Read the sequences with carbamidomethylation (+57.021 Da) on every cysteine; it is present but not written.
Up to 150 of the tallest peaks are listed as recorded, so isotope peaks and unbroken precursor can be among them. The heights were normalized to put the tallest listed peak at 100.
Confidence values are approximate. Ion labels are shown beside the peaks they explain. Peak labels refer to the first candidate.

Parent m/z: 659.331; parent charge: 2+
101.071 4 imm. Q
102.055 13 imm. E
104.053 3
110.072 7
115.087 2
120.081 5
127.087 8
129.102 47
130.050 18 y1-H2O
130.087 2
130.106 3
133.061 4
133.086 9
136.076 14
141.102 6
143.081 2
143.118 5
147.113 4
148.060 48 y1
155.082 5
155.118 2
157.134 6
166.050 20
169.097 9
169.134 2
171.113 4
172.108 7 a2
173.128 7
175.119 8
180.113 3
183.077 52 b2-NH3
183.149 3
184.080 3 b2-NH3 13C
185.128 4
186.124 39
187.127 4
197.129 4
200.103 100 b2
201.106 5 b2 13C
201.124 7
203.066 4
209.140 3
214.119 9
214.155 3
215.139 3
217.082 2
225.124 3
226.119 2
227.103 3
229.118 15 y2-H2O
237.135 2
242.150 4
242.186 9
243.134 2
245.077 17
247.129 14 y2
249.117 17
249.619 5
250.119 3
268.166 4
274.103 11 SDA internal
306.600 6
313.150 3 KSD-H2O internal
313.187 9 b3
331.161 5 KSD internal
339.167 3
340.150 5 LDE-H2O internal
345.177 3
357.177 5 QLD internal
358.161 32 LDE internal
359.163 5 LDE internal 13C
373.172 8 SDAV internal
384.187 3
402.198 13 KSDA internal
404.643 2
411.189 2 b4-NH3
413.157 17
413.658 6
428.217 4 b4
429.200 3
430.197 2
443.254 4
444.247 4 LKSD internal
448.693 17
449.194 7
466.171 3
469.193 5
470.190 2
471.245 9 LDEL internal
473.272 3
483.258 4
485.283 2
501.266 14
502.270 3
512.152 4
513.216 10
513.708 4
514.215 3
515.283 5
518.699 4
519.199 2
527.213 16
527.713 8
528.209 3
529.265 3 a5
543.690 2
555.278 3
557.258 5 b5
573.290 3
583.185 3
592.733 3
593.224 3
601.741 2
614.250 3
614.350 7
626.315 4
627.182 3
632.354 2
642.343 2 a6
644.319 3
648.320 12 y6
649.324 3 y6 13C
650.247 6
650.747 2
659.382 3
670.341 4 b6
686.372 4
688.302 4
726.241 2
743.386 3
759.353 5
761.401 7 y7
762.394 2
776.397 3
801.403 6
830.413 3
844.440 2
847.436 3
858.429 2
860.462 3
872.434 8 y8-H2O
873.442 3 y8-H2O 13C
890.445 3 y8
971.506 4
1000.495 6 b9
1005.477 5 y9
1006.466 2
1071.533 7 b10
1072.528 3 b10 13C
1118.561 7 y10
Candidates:
#1 AQLDELKSDAVE | 99%
Modified residues: none
Bonds covered: 8 of 11
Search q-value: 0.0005
Measured neutral mass: 1316.647 Da

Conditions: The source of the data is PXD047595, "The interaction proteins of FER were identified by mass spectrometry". Species: Arabidopsis thaliana. Protein cleavage by trypsin. How were the spectra acquired? On Q Exactive Plus, using HCD.